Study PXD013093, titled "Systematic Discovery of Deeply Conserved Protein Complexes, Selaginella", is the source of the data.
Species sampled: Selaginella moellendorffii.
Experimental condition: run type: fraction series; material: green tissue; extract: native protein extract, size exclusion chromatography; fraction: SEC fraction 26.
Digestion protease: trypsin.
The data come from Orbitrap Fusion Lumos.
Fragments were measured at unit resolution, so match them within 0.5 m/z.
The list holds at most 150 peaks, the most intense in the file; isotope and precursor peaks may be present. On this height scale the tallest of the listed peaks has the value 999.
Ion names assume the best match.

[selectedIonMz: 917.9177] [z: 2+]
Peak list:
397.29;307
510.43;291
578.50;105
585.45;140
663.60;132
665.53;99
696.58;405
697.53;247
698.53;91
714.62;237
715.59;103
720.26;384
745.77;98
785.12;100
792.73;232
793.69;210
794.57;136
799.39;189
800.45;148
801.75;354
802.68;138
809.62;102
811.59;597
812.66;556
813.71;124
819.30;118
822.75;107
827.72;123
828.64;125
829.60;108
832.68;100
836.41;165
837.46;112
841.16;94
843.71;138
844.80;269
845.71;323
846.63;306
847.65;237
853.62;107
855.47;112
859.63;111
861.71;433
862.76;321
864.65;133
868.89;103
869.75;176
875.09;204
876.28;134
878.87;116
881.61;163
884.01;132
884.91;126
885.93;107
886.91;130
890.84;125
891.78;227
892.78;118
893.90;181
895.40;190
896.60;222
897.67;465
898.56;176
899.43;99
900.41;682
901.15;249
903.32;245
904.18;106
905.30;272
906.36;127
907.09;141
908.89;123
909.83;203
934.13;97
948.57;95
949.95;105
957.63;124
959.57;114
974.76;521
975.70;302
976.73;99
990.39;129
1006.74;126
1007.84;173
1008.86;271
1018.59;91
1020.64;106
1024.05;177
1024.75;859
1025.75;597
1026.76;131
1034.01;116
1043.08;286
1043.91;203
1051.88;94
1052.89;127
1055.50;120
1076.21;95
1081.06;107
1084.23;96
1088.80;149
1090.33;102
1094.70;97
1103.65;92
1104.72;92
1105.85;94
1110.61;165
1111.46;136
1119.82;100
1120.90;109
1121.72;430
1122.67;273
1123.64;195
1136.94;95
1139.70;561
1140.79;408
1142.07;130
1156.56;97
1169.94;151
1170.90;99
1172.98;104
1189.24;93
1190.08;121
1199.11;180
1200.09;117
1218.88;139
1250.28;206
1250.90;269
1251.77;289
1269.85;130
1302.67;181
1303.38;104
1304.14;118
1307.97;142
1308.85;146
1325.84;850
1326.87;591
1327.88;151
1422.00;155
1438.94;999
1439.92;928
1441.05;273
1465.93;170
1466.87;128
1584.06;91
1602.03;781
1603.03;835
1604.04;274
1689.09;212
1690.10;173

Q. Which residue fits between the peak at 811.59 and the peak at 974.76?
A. With a residue mass of 163.06, tyrosine (Y) matches the gap of 163.17.

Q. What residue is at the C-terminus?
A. Glutamine [Q].

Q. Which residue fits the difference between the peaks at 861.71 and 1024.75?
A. The distance between the peaks is 163.04, which fits the residue mass of tyrosine (Y), 163.06.

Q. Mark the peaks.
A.
y3	397.29
y4	510.43
y5	696.58
y6	811.59
y7	974.76
y8	1121.72
y9	1250.90
y11	1465.93
b5	585.45
b6	714.62
b7	861.71
b8	1024.75
b9	1139.70
b10	1325.84
b11	1438.94
b12	1602.03
b13	1689.09
y7-NH3	957.63
y8-NH3	1104.72
b8-H2O	1006.74
b6 13C	715.59
y7 13C	975.70
b8 13C	1025.75
b9 13C	1140.79
b10 13C	1326.87
b11 13C	1439.92
y11 13C	1466.87
b12 13C	1603.03
b13 13C	1690.10

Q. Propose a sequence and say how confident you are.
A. QLQSQEFYDWLYSQ
Conf.: very high